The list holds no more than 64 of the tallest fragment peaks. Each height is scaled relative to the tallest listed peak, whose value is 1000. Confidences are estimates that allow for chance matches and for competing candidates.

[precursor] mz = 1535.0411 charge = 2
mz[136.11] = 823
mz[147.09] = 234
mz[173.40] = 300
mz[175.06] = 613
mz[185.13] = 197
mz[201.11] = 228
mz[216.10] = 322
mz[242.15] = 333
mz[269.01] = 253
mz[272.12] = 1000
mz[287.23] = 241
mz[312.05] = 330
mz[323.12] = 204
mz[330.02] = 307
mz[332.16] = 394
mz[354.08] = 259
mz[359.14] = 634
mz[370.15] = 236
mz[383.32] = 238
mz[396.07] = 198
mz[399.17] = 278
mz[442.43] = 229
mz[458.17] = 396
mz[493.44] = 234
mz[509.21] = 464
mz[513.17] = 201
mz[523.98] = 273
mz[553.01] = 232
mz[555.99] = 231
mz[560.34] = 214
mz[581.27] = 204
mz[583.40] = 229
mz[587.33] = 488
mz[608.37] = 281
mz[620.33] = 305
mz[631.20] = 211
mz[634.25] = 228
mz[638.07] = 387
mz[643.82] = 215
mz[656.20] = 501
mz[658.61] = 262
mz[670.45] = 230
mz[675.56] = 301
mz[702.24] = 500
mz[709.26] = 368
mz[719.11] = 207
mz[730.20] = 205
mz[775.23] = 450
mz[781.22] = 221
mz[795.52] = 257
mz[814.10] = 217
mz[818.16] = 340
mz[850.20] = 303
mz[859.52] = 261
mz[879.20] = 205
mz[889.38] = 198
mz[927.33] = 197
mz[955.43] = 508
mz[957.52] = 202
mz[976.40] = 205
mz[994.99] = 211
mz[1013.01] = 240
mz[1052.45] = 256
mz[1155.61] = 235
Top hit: none found

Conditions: Source species: Mus musculus. The mass spectrometer was Orbitrap Fusion Lumos. Low-resolution MS/MS; allow 0.5 m/z on fragment masses.